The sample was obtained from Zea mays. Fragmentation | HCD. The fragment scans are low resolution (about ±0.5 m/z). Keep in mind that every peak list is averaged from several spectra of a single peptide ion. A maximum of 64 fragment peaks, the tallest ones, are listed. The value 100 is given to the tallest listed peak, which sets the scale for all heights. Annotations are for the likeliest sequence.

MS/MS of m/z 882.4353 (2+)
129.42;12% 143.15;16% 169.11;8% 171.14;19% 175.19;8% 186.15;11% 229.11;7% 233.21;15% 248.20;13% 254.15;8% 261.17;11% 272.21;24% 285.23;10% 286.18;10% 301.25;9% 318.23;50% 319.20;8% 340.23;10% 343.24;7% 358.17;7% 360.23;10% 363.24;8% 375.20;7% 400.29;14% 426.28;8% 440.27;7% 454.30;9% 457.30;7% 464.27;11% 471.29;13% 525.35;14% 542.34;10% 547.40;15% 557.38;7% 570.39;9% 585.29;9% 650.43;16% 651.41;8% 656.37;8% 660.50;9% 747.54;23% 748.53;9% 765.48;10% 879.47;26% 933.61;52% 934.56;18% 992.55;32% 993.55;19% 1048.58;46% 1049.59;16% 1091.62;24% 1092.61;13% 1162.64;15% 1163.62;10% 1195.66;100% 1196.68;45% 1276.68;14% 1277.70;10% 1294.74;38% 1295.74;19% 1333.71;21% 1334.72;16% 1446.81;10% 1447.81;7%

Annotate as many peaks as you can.
ion	m/z
y2	248.20
y3	363.24
y4	464.27
y5	650.43
y6	765.48
y7	879.47
y8	992.55
y9	1091.62
y10	1162.64
y11	1276.68
y12	1333.71
y13	1446.81
b2	171.14
b3	318.23
b5-NH3	471.29
b6-NH3	585.29
b7-NH3	656.37
a2	143.15
y5 M+1	651.41
y8 M+1	993.55
y9 M+1	1092.61
y10 M+1	1163.62
y11 M+1	1277.70
y12 M+1	1334.72
y13 M+1	1447.81

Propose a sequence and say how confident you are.
GIM(ox)IGNAVINDWTDTK (0.99)